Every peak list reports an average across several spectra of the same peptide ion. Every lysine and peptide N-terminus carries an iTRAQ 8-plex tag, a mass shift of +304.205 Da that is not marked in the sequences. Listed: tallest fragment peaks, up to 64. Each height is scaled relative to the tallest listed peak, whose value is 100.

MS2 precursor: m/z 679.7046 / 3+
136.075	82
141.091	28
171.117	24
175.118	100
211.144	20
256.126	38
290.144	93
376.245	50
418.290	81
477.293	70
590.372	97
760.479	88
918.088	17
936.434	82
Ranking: {"ATLIGPMIPSAYLDDR": "90%"}
Molecular formula: C84[13C]7H149N22[15N]O27S | Theoretical neutral mass: 2036.0919 Da | Residues whose order the peaks leave open: I4-G5, P6-I8, P9-D14
Assignments: 175.118 y1 | 590.372 b3 | 290.144 y2 | 760.479 b5 | 136.075 Y immonium | 936.434 y8 | 477.293 b2 | 376.245 b1 | 256.126 internal-PSA | 211.144 internal-IP

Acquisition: This one is from Arabidopsis thaliana. Fragmentation: HCD.